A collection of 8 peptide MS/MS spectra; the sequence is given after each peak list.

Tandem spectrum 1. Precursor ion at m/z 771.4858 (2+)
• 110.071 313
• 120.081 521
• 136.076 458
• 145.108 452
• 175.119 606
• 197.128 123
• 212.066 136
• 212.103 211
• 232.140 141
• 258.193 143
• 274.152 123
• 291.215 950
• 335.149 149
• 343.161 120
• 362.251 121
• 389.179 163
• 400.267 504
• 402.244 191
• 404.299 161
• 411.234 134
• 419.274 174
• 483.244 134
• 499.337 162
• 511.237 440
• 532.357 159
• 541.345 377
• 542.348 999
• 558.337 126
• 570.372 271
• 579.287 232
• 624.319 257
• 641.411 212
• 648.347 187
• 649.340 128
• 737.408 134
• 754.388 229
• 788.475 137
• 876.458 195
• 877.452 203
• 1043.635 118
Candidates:
  [iTRAQ4plex]-LAAVAAINAAIQK[iTRAQ4plex] (confidence 99%)
Ions assigned:
• 110.071 313 "?"
• 120.081 521 "?"
• 136.076 458 "?"
• 145.108 452 "cleaved tag"
• 175.119 606 "?"
• 197.128 123 "?"
• 212.066 136 "?"
• 212.103 211 "?"
• 232.140 141 "?"
• 258.193 143 "b1"
• 274.152 123 "?"
• 291.215 950 "y1"
• 335.149 149 "?"
• 343.161 120 "?"
• 362.251 121 "?"
• 389.179 163 "?"
• 400.267 504 "b3"
• 402.244 191 "y2-NH3"
• 404.299 161 "?"
• 411.234 134 "?"
• 419.274 174 "y2"
• 483.244 134 "?"
• 499.337 162 "b4"
• 511.237 440 "?"
• 532.357 159 "y3"
• 541.345 377 "?"
• 542.348 999 "?"
• 558.337 126 "?"
• 570.372 271 "b5"
• 579.287 232 "?"
• 624.319 257 "?"
• 641.411 212 "b6"
• 648.347 187 "?"
• 649.340 128 "?"
• 737.408 134 "?"
• 754.388 229 "?"
• 788.475 137 "y6"
• 876.458 195 "?"
• 877.452 203 "?"
• 1043.635 118 "y9"

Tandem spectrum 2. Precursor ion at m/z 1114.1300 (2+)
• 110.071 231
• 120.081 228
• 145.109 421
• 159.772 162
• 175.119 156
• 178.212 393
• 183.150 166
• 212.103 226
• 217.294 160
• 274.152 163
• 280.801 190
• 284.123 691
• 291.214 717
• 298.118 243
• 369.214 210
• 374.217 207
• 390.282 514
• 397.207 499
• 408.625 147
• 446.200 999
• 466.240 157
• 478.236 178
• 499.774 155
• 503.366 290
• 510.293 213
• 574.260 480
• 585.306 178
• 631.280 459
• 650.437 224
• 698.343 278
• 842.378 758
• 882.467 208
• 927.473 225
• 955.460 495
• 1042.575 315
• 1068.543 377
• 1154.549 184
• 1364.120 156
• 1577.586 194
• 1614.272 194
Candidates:
  [iTRAQ4plex]-EGDQGPNIIPADIIFIVK[iTRAQ4plex] (confidence 99%)
Ions assigned:
• 110.071 231 "?"
• 120.081 228 "F immonium"
• 145.109 421 "cleaved tag"
• 159.772 162 "?"
• 175.119 156 "?"
• 178.212 393 "?"
• 183.150 166 "?"
• 212.103 226 "int(PN)"
• 217.294 160 "?"
• 274.152 163 "b1"
• 280.801 190 "?"
• 284.123 691 "int(PAD)"
• 291.214 717 "y1"
• 298.118 243 "?"
• 369.214 210 "?"
• 374.217 207 "?"
• 390.282 514 "y2"
• 397.207 499 "int(IPAD)"
• 408.625 147 "?"
• 446.200 999 "b3"
• 466.240 157 "?"
• 478.236 178 "?"
• 499.774 155 "?"
• 503.366 290 "y3"
• 510.293 213 "int(PADII)"
• 574.260 480 "b4"
• 585.306 178 "?"
• 631.280 459 "b5"
• 650.437 224 "y4"
• 698.343 278 "?"
• 842.378 758 "b7"
• 882.467 208 "?"
• 927.473 225 "?"
• 955.460 495 "b8"
• 1042.575 315 "?"
• 1068.543 377 "b9"
• 1154.549 184 "?"
• 1364.120 156 "?"
• 1577.586 194 "?"
• 1614.272 194 "?"

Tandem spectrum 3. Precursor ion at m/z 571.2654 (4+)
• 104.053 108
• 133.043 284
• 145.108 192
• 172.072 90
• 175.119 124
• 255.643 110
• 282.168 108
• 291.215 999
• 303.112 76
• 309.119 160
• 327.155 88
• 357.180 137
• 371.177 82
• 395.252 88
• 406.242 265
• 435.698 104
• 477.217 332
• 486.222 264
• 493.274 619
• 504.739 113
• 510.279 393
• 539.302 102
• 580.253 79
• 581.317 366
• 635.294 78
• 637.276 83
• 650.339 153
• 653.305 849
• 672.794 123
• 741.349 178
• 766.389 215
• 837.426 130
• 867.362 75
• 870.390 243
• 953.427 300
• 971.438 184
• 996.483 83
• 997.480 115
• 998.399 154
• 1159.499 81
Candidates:
  [iTRAQ4plex]-HLDAC[Carbamidomethyl]ETMGNATAIC[Carbamidomethyl]SDK[iTRAQ4plex] (confidence 99%)
Ions assigned:
• 104.053 108 "M immonium"
• 133.043 284 "C(cam) immonium"
• 145.108 192 "cleaved tag"
• 172.072 90 "int(GN)"
• 175.119 124 "?"
• 255.643 110 "b3^2+"
• 282.168 108 "b1"
• 291.215 999 "y1"
• 303.112 76 "int(MGN)"
• 309.119 160 "?"
• 327.155 88 "y4^2+"
• 357.180 137 "?"
• 371.177 82 "b5^2+"
• 395.252 88 "b2"
• 406.242 265 "y2"
• 435.698 104 "b6^2+"
• 477.217 332 "b7-H2O^2+"
• 486.222 264 "b7^2+"
• 493.274 619 "y3"
• 504.739 113 "?"
• 510.279 393 "b3"
• 539.302 102 "?"
• 580.253 79 "b9^2+"
• 581.317 366 "b4"
• 635.294 78 "y4-H2O"
• 637.276 83 "b10^2+"
• 650.339 153 "?"
• 653.305 849 "y4"
• 672.794 123 "b11^2+"
• 741.349 178 "b5"
• 766.389 215 "y5"
• 837.426 130 "y6"
• 867.362 75 "?"
• 870.390 243 "b6"
• 953.427 300 "b7-H2O"
• 971.438 184 "b7"
• 996.483 83 "?"
• 997.480 115 "?"
• 998.399 154 "?"
• 1159.499 81 "b9"

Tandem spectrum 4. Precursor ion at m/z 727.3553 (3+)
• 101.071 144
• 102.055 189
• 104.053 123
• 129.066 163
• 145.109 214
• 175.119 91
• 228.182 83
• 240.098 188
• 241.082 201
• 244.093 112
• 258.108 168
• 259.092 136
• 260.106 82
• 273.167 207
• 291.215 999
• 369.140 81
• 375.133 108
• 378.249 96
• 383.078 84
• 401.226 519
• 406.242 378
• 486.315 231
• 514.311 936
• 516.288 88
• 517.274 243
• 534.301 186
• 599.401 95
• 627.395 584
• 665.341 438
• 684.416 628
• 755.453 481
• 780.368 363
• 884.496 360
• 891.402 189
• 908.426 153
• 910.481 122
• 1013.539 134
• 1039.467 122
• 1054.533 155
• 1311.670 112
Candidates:
  [iTRAQ4plex]-QQLLGAEEQMQDMQDK[iTRAQ4plex] (confidence 99%)
Ions assigned:
• 101.071 144 "Q immonium"
• 102.055 189 "E immonium"
• 104.053 123 "M immonium"
• 129.066 163 "int(GA)"
• 145.109 214 "cleaved tag"
• 175.119 91 "?"
• 228.182 83 "?"
• 240.098 188 "int(EQ-H2O)"
• 241.082 201 "int(EE-H2O)"
• 244.093 112 "int(QD)"
• 258.108 168 "int(EQ)"
• 259.092 136 "int(EE)"
• 260.106 82 "int(QM)"
• 273.167 207 "b1"
• 291.215 999 "y1"
• 369.140 81 "?"
• 375.133 108 "int(MQD)"
• 378.249 96 "?"
• 383.078 84 "?"
• 401.226 519 "b2"
• 406.242 378 "y2"
• 486.315 231 "a3"
• 514.311 936 "b3"
• 516.288 88 "y3-H2O"
• 517.274 243 "y3-NH3"
• 534.301 186 "y3"
• 599.401 95 "a4"
• 627.395 584 "b4"
• 665.341 438 "y4"
• 684.416 628 "b5"
• 755.453 481 "b6"
• 780.368 363 "y5"
• 884.496 360 "b7"
• 891.402 189 "y6-NH3"
• 908.426 153 "y6"
• 910.481 122 "?"
• 1013.539 134 "b8"
• 1039.467 122 "y7"
• 1054.533 155 "?"
• 1311.670 112 "?"

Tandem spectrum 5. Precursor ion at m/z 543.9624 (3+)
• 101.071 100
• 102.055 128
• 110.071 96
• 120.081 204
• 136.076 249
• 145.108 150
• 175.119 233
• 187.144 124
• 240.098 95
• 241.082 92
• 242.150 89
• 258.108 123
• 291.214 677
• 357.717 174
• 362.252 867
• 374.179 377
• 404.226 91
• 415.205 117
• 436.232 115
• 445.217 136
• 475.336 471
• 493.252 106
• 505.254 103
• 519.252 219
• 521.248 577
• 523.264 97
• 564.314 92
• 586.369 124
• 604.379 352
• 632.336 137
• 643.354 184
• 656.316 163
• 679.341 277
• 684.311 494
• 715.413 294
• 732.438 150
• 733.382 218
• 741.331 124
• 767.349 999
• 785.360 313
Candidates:
  [iTRAQ4plex]-NDFYTIQELAK[iTRAQ4plex] (confidence 99%)
Ions assigned:
• 101.071 100 "Q immonium"
• 102.055 128 "E immonium"
• 110.071 96 "?"
• 120.081 204 "F immonium"
• 136.076 249 "Y immonium"
• 145.108 150 "cleaved tag"
• 175.119 233 "?"
• 187.144 124 "?"
• 240.098 95 "int(QE-H2O)"
• 241.082 92 "?"
• 242.150 89 "int(IQ)"
• 258.108 123 "int(QE)"
• 291.214 677 "y1"
• 357.717 174 "y5-H2O^2+"
• 362.252 867 "y2"
• 374.179 377 "b2"
• 404.226 91 "?"
• 415.205 117 "?"
• 436.232 115 "?"
• 445.217 136 "?"
• 475.336 471 "y3"
• 493.252 106 "a3"
• 505.254 103 "?"
• 519.252 219 "?"
• 521.248 577 "b3"
• 523.264 97 "?"
• 564.314 92 "?"
• 586.369 124 "y4-H2O"
• 604.379 352 "y4"
• 632.336 137 "?"
• 643.354 184 "?"
• 656.316 163 "a4"
• 679.341 277 "?"
• 684.311 494 "b4"
• 715.413 294 "y5-NH3"
• 732.438 150 "y5"
• 733.382 218 "?"
• 741.331 124 "?"
• 767.349 999 "b5-H2O"
• 785.360 313 "b5"

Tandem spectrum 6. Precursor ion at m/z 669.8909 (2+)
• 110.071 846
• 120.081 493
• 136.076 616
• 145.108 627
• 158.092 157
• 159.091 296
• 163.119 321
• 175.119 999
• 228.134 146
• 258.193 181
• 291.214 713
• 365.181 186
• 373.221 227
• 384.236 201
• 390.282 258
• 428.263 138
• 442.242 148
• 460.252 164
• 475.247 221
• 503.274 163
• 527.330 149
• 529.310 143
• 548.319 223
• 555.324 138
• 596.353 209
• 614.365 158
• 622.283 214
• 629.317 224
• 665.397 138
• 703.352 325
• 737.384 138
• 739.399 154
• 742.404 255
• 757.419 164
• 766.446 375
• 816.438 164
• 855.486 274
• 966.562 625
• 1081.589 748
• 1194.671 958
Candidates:
  [iTRAQ4plex]-LDSLTTLYLR (confidence 99%)
Ions assigned:
• 110.071 846 "?"
• 120.081 493 "?"
• 136.076 616 "Y immonium"
• 145.108 627 "cleaved tag"
• 158.092 157 "y1-NH3"
• 159.091 296 "?"
• 163.119 321 "?"
• 175.119 999 "y1"
• 228.134 146 "?"
• 258.193 181 "b1"
• 291.214 713 "?"
• 365.181 186 "?"
• 373.221 227 "b2"
• 384.236 201 "?"
• 390.282 258 "?"
• 428.263 138 "?"
• 442.242 148 "b3-H2O"
• 460.252 164 "b3"
• 475.247 221 "?"
• 503.274 163 "?"
• 527.330 149 "?"
• 529.310 143 "?"
• 548.319 223 "?"
• 555.324 138 "b4-H2O"
• 596.353 209 "?"
• 614.365 158 "?"
• 622.283 214 "?"
• 629.317 224 "?"
• 665.397 138 "y5"
• 703.352 325 "?"
• 737.384 138 "?"
• 739.399 154 "?"
• 742.404 255 "?"
• 757.419 164 "b6-H2O"
• 766.446 375 "y6"
• 816.438 164 "?"
• 855.486 274 "?"
• 966.562 625 "y8"
• 1081.589 748 "y9"
• 1194.671 958 "?"

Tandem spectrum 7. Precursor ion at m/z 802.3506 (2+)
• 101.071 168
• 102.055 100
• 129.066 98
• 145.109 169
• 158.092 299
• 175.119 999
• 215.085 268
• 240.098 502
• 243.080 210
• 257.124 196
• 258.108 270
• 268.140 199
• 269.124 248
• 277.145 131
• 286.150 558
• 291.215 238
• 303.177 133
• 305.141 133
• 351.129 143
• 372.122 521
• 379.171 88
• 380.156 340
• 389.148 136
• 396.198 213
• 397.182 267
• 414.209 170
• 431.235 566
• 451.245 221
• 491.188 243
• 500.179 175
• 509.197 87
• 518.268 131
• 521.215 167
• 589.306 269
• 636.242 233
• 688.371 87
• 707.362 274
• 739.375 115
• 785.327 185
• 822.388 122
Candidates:
  [iTRAQ4plex]-C[Carbamidomethyl]TDDFNGAQC[Carbamidomethyl]K[iTRAQ4plex] (confidence 90%)
Ions assigned:
• 101.071 168 "Q immonium"
• 102.055 100 "?"
• 129.066 98 "?"
• 145.109 169 "cleaved tag"
• 158.092 299 "?"
• 175.119 999 "?"
• 215.085 268 "?"
• 240.098 502 "?"
• 243.080 210 "?"
• 257.124 196 "?"
• 258.108 270 "?"
• 268.140 199 "?"
• 269.124 248 "?"
• 277.145 131 "a1"
• 286.150 558 "?"
• 291.215 238 "y1"
• 303.177 133 "?"
• 305.141 133 "b1"
• 351.129 143 "?"
• 372.122 521 "?"
• 379.171 88 "?"
• 380.156 340 "?"
• 389.148 136 "?"
• 396.198 213 "?"
• 397.182 267 "?"
• 414.209 170 "?"
• 431.235 566 "?"
• 451.245 221 "y2"
• 491.188 243 "?"
• 500.179 175 "?"
• 509.197 87 "?"
• 518.268 131 "?"
• 521.215 167 "b3"
• 589.306 269 "?"
• 636.242 233 "b4"
• 688.371 87 "?"
• 707.362 274 "y5"
• 739.375 115 "?"
• 785.327 185 "?"
• 822.388 122 "?"

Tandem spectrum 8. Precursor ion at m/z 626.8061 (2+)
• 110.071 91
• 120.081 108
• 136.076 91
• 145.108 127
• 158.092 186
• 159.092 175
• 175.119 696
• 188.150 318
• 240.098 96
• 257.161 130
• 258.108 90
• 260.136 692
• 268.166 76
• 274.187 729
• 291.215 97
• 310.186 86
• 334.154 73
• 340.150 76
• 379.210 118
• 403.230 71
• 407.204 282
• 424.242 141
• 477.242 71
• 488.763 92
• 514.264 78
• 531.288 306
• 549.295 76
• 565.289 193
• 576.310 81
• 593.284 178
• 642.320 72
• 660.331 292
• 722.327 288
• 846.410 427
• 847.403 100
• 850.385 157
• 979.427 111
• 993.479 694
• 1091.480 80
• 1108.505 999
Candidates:
  [iTRAQ4plex]-DFWEQEVR (confidence 99%)
Ions assigned:
• 110.071 91 "?"
• 120.081 108 "F immonium"
• 136.076 91 "?"
• 145.108 127 "cleaved tag"
• 158.092 186 "y1-NH3"
• 159.092 175 "W immonium"
• 175.119 696 "y1"
• 188.150 318 "?"
• 240.098 96 "int(EQ-H2O)"
• 257.161 130 "y2-NH3"
• 258.108 90 "int(EQ)"
• 260.136 692 "b1"
• 268.166 76 "?"
• 274.187 729 "y2"
• 291.215 97 "?"
• 310.186 86 "?"
• 334.154 73 "int(FW)"
• 340.150 76 "?"
• 379.210 118 "a2"
• 403.230 71 "y3"
• 407.204 282 "b2"
• 424.242 141 "?"
• 477.242 71 "?"
• 488.763 92 "?"
• 514.264 78 "y4-NH3"
• 531.288 306 "y4"
• 549.295 76 "?"
• 565.289 193 "a3"
• 576.310 81 "?"
• 593.284 178 "b3"
• 642.320 72 "y5-H2O"
• 660.331 292 "y5"
• 722.327 288 "b4"
• 846.410 427 "y6"
• 847.403 100 "?"
• 850.385 157 "b5"
• 979.427 111 "b6"
• 993.479 694 "y7"
• 1091.480 80 "?"
• 1108.505 999 "?"

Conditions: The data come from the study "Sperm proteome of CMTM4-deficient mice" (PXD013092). Taxon: Mus musculus. Sample details: material: sperm; itraq mix: Cmtm4 knockout and wild type. The protease here was trypsin. Tandem mass spectra were obtained on Q Exactive.